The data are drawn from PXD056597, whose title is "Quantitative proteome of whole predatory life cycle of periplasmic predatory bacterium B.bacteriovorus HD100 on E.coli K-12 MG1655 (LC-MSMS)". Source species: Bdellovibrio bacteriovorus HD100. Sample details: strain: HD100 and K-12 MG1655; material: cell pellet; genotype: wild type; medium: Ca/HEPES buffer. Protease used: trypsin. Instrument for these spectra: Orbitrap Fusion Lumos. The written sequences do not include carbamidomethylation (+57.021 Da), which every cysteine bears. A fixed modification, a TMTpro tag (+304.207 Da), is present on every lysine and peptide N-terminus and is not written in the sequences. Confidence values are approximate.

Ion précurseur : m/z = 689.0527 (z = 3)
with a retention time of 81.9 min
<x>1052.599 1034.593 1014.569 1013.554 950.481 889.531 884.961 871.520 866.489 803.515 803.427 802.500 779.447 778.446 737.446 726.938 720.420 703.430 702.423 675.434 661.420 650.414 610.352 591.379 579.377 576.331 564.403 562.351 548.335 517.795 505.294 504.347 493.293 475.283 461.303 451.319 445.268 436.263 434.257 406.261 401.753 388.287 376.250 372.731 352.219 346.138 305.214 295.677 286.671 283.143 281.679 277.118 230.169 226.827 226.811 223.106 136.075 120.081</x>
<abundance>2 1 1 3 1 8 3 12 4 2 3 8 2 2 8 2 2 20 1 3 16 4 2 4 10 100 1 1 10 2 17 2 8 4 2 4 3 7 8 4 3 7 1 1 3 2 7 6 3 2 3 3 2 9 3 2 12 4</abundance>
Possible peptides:
  TSPIVSYFESAKQ (prob. 0.99)
Error: -1.2 ppm
Matched intensity: 35%
Protein match: Lipoprotein SmpA/OmlA domain-containing protein (Bd3069, Q6MIS9)
Location: 145-157
Stretches of unproven order: P3-I4, K12-Q13
Matched peaks: 579.38 y2 | 650.41 y3 | 737.45 y4 | 866.49 y5 | 1013.55 y6 | 406.26 b1 | 493.29 b2 | 703.43 b4 | 802.50 b5 | 889.53 b6 | 1052.60 b7 | 281.68 y2-NH3²⁺ | 720.42 y4-NH3 | 475.28 b2-H2O | 871.52 b6-H2O | 562.35 a3 | 675.43 a4 | 591.38 internal SAK | 120.08 Imm-F | 136.08 Imm-Y | 305.21 intact tag